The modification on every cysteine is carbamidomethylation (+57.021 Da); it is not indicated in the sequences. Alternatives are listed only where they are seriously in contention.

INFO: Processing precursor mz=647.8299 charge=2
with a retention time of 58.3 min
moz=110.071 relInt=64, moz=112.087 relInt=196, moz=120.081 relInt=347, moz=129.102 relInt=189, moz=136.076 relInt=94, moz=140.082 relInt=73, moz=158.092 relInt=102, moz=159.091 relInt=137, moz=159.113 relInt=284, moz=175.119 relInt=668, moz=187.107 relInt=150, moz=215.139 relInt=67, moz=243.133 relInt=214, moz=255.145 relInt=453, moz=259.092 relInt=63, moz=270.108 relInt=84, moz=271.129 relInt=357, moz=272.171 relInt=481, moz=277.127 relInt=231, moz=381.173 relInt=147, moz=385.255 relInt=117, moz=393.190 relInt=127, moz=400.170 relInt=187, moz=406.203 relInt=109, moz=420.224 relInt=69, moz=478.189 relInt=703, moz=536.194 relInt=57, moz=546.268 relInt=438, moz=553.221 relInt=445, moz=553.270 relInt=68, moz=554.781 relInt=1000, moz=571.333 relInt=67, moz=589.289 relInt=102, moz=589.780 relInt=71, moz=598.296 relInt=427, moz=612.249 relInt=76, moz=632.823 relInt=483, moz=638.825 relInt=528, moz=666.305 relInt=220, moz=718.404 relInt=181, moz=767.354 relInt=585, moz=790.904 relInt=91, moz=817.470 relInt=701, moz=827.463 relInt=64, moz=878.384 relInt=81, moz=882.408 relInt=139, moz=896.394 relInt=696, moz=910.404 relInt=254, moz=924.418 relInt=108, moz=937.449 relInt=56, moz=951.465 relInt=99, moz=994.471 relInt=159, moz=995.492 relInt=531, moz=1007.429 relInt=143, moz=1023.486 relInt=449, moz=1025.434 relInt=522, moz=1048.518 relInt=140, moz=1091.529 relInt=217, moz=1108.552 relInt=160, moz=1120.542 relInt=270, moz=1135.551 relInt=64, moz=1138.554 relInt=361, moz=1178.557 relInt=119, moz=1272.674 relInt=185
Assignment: VSPGDVFWIPR with a sodium ion in place of a proton (+21.982 Da); the site is not settled
Chance of being right: 90%
Peak annotations:
mz,ion
112.09,imm(R-NH3)
120.08,imm(F)
158.09,y1-NH3
159.09,imm(W)
159.11,a2
175.12,y1
187.11,b2
255.15,y2-NH3
272.17,y2
385.26,y3
478.19,b5
546.27,y9-NH3++
554.78,y9++
571.33,y4
589.29,y10-H2O++
589.78,y10-NH3++
598.30,y10++
638.83,precursor-H2O++
718.40,y5
817.47,y6
882.41,a8
910.40,b8
937.45,y7-NH3
994.47,y8-NH3
995.49,a9
1023.49,b9
1091.53,y9-NH3
1108.55,y9
1120.54,b10
1178.56,y10-NH3

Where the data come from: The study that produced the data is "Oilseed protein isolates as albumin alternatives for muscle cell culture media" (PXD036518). Conditions of this sample: organism: Brassica napus; material: rapeseed protein isolate; extract: alkaline extraction, acid precipitation, soluble at pH 7.2, ultrafiltration 3 kDa. The protease used was trypsin. Note that the data were acquired on Orbitrap Exploris 480 with HCD fragmentation.